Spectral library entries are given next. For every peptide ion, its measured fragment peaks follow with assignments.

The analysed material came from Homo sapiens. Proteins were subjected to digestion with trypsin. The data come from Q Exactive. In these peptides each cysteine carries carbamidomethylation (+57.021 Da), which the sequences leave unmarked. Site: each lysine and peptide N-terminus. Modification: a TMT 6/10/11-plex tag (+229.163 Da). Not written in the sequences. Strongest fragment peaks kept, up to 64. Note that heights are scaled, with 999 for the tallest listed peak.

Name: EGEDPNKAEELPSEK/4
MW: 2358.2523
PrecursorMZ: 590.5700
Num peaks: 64
110.071 92
157.097 92 int. PS-CO
173.092 59 int. AE-CO
175.119 70
176.160 74
185.092 60 int. PS
188.159 83
201.087 76 int. AE
212.103 107 int. PN
227.066 51
230.170 999 cleaved tag
241.081 56
244.092 78
255.097 133
285.184 108
313.243 61
329.666 86
330.270 59
331.217 54 a1
345.205 116 y4^2
356.198 51
359.212 116 b1
361.665 64
376.275 787 y1
416.233 63 b2
446.244 197
472.308 54 int. NK
489.359 357
505.318 273 y2
517.282 60 a3
529.282 66
545.276 178 b3
569.360 75 int. PNK
574.339 56 y3-H2O
588.319 74
592.350 607 y3
593.280 165
600.835 113
602.334 114
614.832 231 b7^2
618.401 169
630.329 91
636.351 64
640.399 51 int. PNKA
642.291 53 b4-H2O
642.343 56
650.350 145 b8^2
658.323 208
660.303 966 b4
671.389 49 y4-H2O
689.398 513 y4
694.326 80
700.874 68
714.871 186 b9^2
722.321 489
757.401 51
765.396 128
769.440 87 int. PNKAE
779.392 221 b10^2
804.466 100
821.390 160
870.491 70
888.426 53
898.481 95 int. PNKAEE
Chance of being right: 0.99